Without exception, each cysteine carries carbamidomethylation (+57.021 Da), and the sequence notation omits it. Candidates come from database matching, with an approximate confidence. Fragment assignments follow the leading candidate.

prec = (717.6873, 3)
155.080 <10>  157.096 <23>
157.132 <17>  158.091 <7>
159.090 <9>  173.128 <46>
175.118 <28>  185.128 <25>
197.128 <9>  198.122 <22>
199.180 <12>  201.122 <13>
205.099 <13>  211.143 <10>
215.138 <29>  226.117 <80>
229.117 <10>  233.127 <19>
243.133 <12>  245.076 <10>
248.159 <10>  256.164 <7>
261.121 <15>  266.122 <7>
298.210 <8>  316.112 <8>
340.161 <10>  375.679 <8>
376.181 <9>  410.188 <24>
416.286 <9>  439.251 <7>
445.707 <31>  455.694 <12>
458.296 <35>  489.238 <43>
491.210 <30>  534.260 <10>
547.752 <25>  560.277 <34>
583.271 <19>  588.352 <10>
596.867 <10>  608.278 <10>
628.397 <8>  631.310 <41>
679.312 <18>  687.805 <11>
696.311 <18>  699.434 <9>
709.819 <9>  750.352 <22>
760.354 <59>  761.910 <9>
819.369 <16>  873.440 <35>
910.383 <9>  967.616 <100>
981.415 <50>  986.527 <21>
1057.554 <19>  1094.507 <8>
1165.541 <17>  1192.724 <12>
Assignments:
y1 175.118
y4 489.238
y5 560.277
y6 631.310
y7 760.354
y8 873.440
y9 986.527
y10 1057.554
b2 266.122
b5 608.278
b6 679.312
b6^2 340.161
b7 750.352
b7^2 375.679
b8 910.383
b8^2 455.694
b9 981.415
b9^2 491.210
b10 1094.507
b10^2 547.752
b11 1165.541
b11^2 583.271
y1-NH3 158.091
AL-CO internal 157.132
AL internal 185.128
LD-CO internal 201.122
LE-CO internal 215.138
LD internal 229.117
LE internal 243.133
ALA internal 256.164
LAL internal 298.210
Putative peptide: HQLDNAACALALLEAAGQER (99%)
Precursor error: -6.4 ppm; Explained intensity: 51%; Bonds covered: 14 of 19; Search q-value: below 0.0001; Source protein: Dihydrofolate synthase/folylpolyglutamate synthase (folC, A0A0K2GAG2); Residues: 252-271; Species: Nitrospira moscoviensis; Precursor neutral mass: 2150.040 Da

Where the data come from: Source species: Nitrospira moscoviensis. Conditions of this sample: run type: fraction series; strain: M-1; genome: NZ_CP011801.1; material: cells; medium: NOB mineral salts medium with nitrite; setting: membrane bioreactor, steady state; extract: soluble protein fraction, high pH reversed-phase fractionated; fraction: high pH fraction 6. Digested with trypsin. The experiment used Q Exactive as its mass spectrometer.